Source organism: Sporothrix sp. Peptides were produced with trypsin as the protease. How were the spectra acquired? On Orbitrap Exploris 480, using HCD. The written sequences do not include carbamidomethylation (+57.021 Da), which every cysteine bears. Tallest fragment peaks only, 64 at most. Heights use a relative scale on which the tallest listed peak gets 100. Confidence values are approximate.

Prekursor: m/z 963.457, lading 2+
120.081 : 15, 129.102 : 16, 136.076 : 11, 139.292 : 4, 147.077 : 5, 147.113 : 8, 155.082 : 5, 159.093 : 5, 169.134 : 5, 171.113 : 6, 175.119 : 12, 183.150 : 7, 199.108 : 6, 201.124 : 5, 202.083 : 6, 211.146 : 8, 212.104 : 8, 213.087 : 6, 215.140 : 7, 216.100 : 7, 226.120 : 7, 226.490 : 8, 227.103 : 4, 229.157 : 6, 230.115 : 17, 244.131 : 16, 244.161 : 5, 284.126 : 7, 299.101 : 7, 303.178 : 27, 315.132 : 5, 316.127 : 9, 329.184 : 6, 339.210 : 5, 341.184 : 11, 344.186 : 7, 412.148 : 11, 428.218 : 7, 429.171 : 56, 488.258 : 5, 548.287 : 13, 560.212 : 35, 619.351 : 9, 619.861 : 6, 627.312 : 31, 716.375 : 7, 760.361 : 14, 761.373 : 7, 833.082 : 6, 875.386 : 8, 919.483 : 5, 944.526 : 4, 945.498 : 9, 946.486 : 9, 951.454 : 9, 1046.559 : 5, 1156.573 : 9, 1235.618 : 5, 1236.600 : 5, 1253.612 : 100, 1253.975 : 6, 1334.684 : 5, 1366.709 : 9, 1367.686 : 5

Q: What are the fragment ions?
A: 175.119 -> y1 +R, 303.178 -> y2 +Q, 760.361 -> y7, 875.386 -> y8 +D, 1156.573 -> y11 +PAI, 1253.612 -> y12 +P, 627.312 -> y12^2+, 1366.709 -> y13 +L, 315.132 -> b3 +[Acetyl]-ASN, 429.171 -> b4 +N, 560.212 -> b5 +M, 1235.618 -> y12-18, 1236.600 -> y12-17, 412.148 -> b4-17, 183.150 -> LP-28 internal, 202.083 -> SN internal, 211.146 -> LP internal, 316.127 -> SNN internal

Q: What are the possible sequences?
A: [Acetyl]-ASNNMLPPAIDAAAEDQR (confidence 0.99)

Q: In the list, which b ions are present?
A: b3, b4 and b5.